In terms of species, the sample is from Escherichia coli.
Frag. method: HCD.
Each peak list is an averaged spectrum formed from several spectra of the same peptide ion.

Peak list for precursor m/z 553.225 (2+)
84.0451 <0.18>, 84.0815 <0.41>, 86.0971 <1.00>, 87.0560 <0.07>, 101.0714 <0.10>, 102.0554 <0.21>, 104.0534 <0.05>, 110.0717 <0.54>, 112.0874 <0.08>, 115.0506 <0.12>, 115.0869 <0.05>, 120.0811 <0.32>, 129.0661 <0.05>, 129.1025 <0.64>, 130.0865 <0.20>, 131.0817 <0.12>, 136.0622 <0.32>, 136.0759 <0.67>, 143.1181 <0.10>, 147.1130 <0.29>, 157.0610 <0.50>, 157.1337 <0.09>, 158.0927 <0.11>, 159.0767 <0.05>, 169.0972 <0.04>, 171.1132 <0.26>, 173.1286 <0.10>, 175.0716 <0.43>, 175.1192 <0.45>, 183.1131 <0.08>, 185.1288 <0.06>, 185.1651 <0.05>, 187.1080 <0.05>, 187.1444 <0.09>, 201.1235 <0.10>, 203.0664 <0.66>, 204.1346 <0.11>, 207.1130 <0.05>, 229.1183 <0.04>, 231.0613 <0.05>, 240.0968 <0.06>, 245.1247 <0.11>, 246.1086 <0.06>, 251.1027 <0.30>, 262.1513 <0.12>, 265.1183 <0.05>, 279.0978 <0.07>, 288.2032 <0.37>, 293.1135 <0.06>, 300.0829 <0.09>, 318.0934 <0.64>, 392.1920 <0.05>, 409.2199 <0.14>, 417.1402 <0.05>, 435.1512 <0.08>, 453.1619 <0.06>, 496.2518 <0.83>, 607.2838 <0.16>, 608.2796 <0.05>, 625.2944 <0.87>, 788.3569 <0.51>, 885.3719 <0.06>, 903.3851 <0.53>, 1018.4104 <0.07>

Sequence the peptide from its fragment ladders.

The precursor, m/z 553.225 with charge state 2+, has neutral mass 1104.435 Da.

Here is the y series, read from the C-terminus and starting from water plus a proton (19.018):
y1 175.1192: +156.1014 = R
y2 262.1513: +87.0321 = S
y3 409.2199: +147.0686 = F
y4 496.2518: +87.0319 = S
y5 625.2944: +129.0426 = E
y6 788.3569: +163.0625 = Y
y7 903.3851: +115.0282 = D
y8 1018.4104: +115.0253 = D
From the last y ion to the whole peptide (MH+): 87.03 = S

b-ion series, N-terminus onward, starting at 1.007 (a proton):
b2 203.0664: +202.0591 = tentatively A + M, or C + V, or D + S, order unknown
b3 318.0934: +115.0270 = D

It matches SDDYESFSR, which is 1104.436 Da by calculation.

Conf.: near certain, 99%
What each peak is: y1 +R = 175.1192, y2 +S = 262.1513, y3 +F = 409.2199, y4 +S = 496.2518, y5 +E = 625.2944, y6 +Y = 788.3569, y7 +D = 903.3851, y8 +D = 1018.4104, b2 +SD = 203.0664, b3 +D = 318.0934, y1-NH3 = 158.0927, y2-NH3 = 245.1247, y3-NH3 = 392.1920, y5-H2O = 607.2838, y7-H2O = 885.3719, b3-H2O = 300.0829, a2 = 175.0716, int DD = 231.0613, int DY-CO = 251.1027, int YE-CO = 265.1183, int DY = 279.0978, int YE = 293.1135, imm(E-H2O) = 84.0451, imm(E) = 102.0554, imm(R-NH3) = 112.0874, imm(F) = 120.0811, imm(Y) = 136.0759, y5-H2O isotope = 608.2796